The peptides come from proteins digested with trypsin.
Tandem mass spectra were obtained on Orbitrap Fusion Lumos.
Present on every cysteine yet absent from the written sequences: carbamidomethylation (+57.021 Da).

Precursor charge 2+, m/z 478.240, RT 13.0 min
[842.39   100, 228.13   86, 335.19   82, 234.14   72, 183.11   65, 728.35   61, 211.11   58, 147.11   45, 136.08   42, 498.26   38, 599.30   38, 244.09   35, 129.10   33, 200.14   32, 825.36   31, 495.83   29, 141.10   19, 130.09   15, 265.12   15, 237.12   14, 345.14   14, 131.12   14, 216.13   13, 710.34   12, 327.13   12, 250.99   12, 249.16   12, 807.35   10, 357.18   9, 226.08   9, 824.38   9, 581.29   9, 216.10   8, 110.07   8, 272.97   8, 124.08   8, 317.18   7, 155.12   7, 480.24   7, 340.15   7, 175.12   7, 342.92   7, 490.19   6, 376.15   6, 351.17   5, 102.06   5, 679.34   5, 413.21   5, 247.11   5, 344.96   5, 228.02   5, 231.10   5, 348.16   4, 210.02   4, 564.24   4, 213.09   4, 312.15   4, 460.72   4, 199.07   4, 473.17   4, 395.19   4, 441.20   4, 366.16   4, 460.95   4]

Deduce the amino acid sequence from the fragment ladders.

Precursor record: m/z 478.240 | charge 2+ | neutral mass 954.465 Da.

With water plus a proton (19.018) as the starting point, the y ladder from the C-terminus reads:
y1 147.11: +128.09 = K
y2 234.14: +87.03 = S
y3 335.19: +101.05 = T
y4 498.26: +163.07 = Y
y5 599.30: +101.04 = T
y6 728.35: +129.05 = E
y7 842.39: +114.04 = N
The last y ion falls 113.08 short of MH+, which corresponds to L/I

b series | from N-terminus | start H+ (1.007):
b2 228.13: +227.12 = a gap (could be A + R, or L/I + N, or Q + V, in either order)
b3 357.18: +129.05 = E

This spectrum was matched to INETYTSK, which has a computed mass of 954.466 Da. Telling L from I takes more than these masses.

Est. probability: 99%
Peak annotations:
  147.11 y1
  234.14 y2
  335.19 y3
  498.26 y4
  599.30 y5
  728.35 y6
  842.39 y7
  228.13 b2
  357.18 b3
  129.10 y1-H2O
  130.09 y1-NH3
  216.13 y2-H2O
  317.18 y3-H2O
  480.24 y4-H2O
  581.29 y5-H2O
  710.34 y6-H2O
  824.38 y7-H2O
  825.36 y7-NH3
  211.11 b2-NH3
  340.15 b3-NH3
  441.20 b4-NH3
  200.14 a2
  213.09 int ET-H2O
  216.10 int NE-CO
  226.08 int NE-H2O
  231.10 int ET
  237.12 int TY-CO
  244.09 int NE
  247.11 int TY-H2O
  265.12 int TY
  327.13 int NET-H2O
  345.14 int NET
  348.16 int TYT-H2O
  366.16 int TYT
  102.06 imm E
  136.08 imm Y